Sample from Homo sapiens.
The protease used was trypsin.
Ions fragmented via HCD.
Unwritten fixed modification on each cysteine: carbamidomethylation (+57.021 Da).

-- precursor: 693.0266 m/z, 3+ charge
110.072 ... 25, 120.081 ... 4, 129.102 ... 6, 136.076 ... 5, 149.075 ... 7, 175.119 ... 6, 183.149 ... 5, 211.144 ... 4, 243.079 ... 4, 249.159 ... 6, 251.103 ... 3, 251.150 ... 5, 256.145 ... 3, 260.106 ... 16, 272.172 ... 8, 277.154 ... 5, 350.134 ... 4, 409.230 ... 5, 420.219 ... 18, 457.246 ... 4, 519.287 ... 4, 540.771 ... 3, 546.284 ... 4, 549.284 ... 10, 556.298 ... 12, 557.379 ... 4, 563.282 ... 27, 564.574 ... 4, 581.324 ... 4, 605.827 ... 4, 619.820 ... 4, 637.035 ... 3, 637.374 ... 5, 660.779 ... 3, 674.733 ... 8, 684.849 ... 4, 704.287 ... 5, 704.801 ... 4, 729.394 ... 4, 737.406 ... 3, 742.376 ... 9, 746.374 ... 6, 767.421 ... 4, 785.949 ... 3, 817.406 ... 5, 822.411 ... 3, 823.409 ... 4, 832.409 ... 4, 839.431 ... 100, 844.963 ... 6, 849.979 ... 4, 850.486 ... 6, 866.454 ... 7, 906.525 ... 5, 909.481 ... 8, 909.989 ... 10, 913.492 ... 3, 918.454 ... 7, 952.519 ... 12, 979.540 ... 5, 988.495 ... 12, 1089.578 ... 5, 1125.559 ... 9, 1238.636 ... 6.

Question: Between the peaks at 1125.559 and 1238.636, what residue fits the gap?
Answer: They sit 113.077 apart, and that matches leucine or isoleucine (L/I) (residue mass 113.084).

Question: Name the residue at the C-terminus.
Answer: R = arginine.

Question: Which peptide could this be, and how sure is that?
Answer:
#1 MQEGVKMALHLPWFHPR, high, 99%

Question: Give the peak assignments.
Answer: y1 (175.119), y2 (272.172), y3 (409.230), y4 (556.298), y5 (742.376), y6 (839.431), y6 2+ (420.219), y7 (952.519), y8 (1089.578), y14 2+ (844.963), y15 2+ (909.481), b2 (260.106), b9 (988.495), b10 (1125.559), b10 2+ (563.282), b11 (1238.636), b11 2+ (619.820), y6-NH3 (822.411), b2-NH3 (243.079), internal LP-CO (183.149), internal LP (211.144), internal LH (251.150), Imm-H (110.072), Imm-F (120.081), y15 2+ isotope (909.989)